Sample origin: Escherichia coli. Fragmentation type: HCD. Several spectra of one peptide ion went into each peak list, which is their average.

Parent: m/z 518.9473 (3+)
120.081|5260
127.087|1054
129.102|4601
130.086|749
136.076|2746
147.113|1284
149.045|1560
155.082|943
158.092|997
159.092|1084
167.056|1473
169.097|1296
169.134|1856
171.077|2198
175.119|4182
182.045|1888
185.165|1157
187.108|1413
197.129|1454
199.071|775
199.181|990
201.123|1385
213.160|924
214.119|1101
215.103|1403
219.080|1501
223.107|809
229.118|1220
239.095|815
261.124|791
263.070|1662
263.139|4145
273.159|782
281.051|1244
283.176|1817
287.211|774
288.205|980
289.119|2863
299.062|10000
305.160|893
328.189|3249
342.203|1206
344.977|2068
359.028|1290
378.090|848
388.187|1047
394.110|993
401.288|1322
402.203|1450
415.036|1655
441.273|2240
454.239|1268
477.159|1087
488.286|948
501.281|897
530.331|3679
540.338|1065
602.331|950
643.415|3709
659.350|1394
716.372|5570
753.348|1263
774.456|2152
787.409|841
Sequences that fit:
1. VDILVNNAGGGGPKPF | confident, 99%
PTMs: none | Chemical formula: C70H111N19O21 | Monoisotopic mass: 1553.8202 Da | Share of listed intensity explained: 28% | Cleavages seen: 11 of 15 | Protein's organism: Escherichia coli
Fragment annotation:
120.081  imm F
187.108  a2
215.103  b2
263.139  y2
273.159  y5++
283.176  int GPK
328.189  b3
342.203  int DIL
441.273  b4
488.286  y4
540.338  b5
602.331  y6
659.350  y7
716.372  y8
787.409  y9